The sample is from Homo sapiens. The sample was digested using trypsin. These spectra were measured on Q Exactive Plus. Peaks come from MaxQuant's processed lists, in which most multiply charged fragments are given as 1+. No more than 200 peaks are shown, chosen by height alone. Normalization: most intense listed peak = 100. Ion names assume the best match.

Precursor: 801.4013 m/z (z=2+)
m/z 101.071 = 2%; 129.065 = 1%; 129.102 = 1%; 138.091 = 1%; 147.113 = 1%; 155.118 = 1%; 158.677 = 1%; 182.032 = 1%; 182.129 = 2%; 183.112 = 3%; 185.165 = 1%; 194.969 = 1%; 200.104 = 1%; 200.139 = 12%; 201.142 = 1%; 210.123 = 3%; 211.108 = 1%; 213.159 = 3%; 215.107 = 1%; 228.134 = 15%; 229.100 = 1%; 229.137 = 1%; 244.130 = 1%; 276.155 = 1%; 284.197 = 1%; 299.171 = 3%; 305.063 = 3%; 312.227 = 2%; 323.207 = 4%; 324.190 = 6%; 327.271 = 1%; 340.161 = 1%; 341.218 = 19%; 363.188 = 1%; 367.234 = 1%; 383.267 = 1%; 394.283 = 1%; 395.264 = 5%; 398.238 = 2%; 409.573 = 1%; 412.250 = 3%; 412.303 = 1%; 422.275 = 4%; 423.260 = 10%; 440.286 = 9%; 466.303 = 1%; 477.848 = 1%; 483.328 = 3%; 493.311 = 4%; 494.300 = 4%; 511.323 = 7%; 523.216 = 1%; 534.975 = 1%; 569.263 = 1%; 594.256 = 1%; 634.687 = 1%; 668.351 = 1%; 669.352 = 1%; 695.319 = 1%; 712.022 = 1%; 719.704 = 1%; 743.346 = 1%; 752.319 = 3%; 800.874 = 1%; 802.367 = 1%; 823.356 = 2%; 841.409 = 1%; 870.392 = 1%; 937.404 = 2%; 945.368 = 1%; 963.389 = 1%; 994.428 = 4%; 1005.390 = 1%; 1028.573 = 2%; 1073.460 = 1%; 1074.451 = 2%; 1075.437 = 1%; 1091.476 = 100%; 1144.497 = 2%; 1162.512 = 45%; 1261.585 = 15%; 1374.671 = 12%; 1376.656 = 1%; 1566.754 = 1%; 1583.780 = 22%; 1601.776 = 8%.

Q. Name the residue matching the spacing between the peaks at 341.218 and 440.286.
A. Here the gap is 99.068, a match for valine (V) with its residue mass of 99.068.

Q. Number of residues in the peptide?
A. A total of 16 residues.

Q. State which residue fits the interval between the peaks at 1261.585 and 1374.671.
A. The interval measures 113.086 and matches leucine or isoleucine (L/I), residue mass 113.084.

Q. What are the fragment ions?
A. a1 (101.071); int AG (129.065); y1-H2O (129.102); y1 (147.113); int VL-CO (185.165); a2 (200.139); a2 13C (201.142); b2-H2O (210.123); b2-NH3 (211.108); int VL (213.159); b2 (228.134); b2 13C (229.137); y2 (276.155); int LVA (284.197); int VLV (312.227); b3-H2O (323.207); b3-NH3 (324.190); int APGN (340.161); b3 (341.218); y3 (363.188); int VLVA (383.267); b4-H2O (422.275); b4-NH3 (423.260); b4 (440.286); a5 (483.328); b5-H2O (493.311); b5-NH3 (494.300); b5 (511.323); y4 (523.216); y5 (594.256); y7 (752.319); y8 (823.356); y9 (937.404); y10 (994.428); y11-H2O (1073.460); y11-NH3 (1074.451); y11 (1091.476); y12-H2O (1144.497); y12 (1162.512); y13 (1261.585); y14 (1374.671)

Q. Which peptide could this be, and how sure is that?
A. QVLVAPGNAGTAC(cam)SEK
P(correct): 99%

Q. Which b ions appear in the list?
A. b2, b3, b4 and b5.

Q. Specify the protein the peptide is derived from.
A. Trifunctional purine biosynthetic protein adenosine-3 (GART, P22102), residues 29 to 44.

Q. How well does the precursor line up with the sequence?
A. m/z calculated: 801.4012. Resulting error: +0.1 ppm.